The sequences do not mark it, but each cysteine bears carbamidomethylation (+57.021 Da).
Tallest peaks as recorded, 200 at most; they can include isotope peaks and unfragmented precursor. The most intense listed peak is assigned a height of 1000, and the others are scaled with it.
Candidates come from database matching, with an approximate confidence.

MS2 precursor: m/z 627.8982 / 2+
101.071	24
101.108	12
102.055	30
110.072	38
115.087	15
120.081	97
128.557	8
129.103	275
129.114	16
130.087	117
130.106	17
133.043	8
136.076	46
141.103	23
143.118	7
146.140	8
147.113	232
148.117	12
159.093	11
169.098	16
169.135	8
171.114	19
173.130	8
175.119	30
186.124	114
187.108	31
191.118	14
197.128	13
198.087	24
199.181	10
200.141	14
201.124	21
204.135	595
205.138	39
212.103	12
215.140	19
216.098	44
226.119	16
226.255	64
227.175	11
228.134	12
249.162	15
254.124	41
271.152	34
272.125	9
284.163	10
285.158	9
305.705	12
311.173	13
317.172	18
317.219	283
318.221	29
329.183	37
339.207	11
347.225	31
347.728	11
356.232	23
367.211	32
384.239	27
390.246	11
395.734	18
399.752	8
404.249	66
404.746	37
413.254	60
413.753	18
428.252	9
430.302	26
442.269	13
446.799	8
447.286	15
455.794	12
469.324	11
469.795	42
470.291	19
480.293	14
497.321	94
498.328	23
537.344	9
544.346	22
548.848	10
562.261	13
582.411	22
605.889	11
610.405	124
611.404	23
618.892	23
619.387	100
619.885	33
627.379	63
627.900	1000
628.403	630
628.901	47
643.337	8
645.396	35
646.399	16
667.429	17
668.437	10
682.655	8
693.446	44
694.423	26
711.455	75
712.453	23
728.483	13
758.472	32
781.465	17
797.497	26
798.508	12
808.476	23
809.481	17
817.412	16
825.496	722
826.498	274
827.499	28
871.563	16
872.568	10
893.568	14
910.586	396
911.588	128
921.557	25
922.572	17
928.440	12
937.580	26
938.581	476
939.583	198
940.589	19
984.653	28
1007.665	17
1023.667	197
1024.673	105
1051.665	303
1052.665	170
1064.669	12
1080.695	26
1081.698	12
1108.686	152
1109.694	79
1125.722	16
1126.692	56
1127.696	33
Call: NRLIITNILGK (99%)
Calculated mass: 1253.7820 Da | Mass error: -0.1 ppm | Explained intensity: 88% | Bonds covered: 9 of 10
Fragment annotation: 101.108 imm. K, 129.103 y1-H2O+, 129.114 imm. R, 130.087 y1-NH3+, 130.106 y1-H2O+ isotope, 143.118 internal-LG-CO, 147.113 y1+, 148.117 y1+ isotope, 171.114 internal-LG, 186.124 y2-H2O+, 187.108 y2-NH3+, 197.128 internal-IT-H2O, 198.087 internal-TN-H2O, 199.181 internal-LI-CO, 200.141 internal-NI-CO, 204.135 y2+, 205.138 y2+ isotope, 215.140 internal-IT, 216.098 internal-TN, 227.175 internal-LI, 228.134 internal-NI, 254.124 b2-NH3+, 271.152 b2+, 305.705 b5++, 311.173 internal-ITN-H2O, 317.219 y3+, 318.221 y3+ isotope, 329.183 internal-ITN, 347.225 b6-H2O++, 347.728 b6-H2O++ isotope, 356.232 b6++, 367.211 b3-NH3+, 384.239 b3+, 404.249 b7-H2O++, 404.746 b7-H2O++ isotope, 413.254 b7++, 413.753 b7++ isotope, 430.302 y4+, 442.269 internal-IITN, 469.324 a4+, 469.795 b8++, 480.293 b4-NH3+, 497.321 b4+, 498.328 b4+ isotope, 544.346 y5+, 582.411 a5+, 610.405 b5+, 611.404 b5+ isotope, 618.892 p-H2O++, 619.387 p-NH3++, 619.885 p-NH3++ isotope, 627.900 p++, 628.403 p++ isotope, 628.901 p++ 2nd isotope, 645.396 y6+, 646.399 y6+ isotope, 693.446 b6-H2O+, 694.423 b6-NH3+, 711.455 b6+, 712.453 b6+ isotope, 758.472 y7+, 797.497 a7+, 808.476 b7-NH3+, 809.481 b7-NH3+ isotope, 825.496 b7+, 826.498 b7+ isotope, 827.499 b7+ 2nd isotope, 871.563 y8+, 872.568 y8+ isotope, 910.586 a8+, 911.588 a8+ isotope, 921.557 b8-NH3+, 938.581 b8+, 939.583 b8+ isotope, 940.589 b8+ 2nd isotope, 984.653 y9+, 1023.667 a9+, 1024.673 a9+ isotope, 1051.665 b9+, 1052.665 b9+ isotope, 1080.695 a10+, 1081.698 a10+ isotope, 1108.686 b10+, 1109.694 b10+ isotope

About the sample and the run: Digestion enzyme: trypsin. Instrument | Orbitrap Exploris 480.